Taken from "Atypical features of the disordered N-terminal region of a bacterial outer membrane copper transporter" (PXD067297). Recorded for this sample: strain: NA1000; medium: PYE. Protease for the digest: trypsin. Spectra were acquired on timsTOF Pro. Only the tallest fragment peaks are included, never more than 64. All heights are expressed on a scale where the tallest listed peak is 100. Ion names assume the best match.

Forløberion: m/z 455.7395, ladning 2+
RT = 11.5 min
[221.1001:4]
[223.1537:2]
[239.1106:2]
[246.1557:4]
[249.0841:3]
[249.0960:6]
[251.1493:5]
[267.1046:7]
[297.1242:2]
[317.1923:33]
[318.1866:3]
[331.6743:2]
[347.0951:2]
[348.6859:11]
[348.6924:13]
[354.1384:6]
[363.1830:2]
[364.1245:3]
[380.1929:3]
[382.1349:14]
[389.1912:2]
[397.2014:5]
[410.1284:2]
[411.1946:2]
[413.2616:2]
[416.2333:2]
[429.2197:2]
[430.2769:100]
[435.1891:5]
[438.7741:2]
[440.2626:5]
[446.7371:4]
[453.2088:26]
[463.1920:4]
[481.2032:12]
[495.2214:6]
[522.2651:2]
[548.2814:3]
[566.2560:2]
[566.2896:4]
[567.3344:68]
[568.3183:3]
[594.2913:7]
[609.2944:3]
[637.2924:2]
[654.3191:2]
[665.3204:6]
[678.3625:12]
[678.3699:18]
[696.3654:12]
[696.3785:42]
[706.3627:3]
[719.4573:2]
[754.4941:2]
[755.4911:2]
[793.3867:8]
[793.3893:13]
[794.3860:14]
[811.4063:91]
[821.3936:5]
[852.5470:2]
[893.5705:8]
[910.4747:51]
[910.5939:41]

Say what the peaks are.
246.1557 = y2 +AR, 317.1923 = y3 +A, 430.2769 = y4 +L, 567.3344 = y5 +H, 696.3785 = y6 +E, 348.6924 = y6++, 811.4063 = y7 +D, 481.2032 = b4, 594.2913 = b5 +L, 665.3204 = b6 +A, 678.3699 = y6-H2O, 793.3893 = y7-H2O, 397.2014 = y7-H2O++, 463.1920 = b4-H2O, 453.2088 = a4, 566.2896 = a5, 446.7371 = precursor-H2O++, 910.4747 = precursor, 223.1537 = HL-CO internal, 251.1493 = HL internal, 364.1245 = DEH-H2O internal, 380.1929 = EHL internal, 382.1349 = DEH internal, 495.2214 = DEHL internal

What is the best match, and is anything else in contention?
VDEHLAAR, probability 99%

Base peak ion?
That peak, m/z 430.2769, is y4: the last 4 residues (LAAR), charge 1+.

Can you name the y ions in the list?
y2, y3, y4, y5, y6 and y7.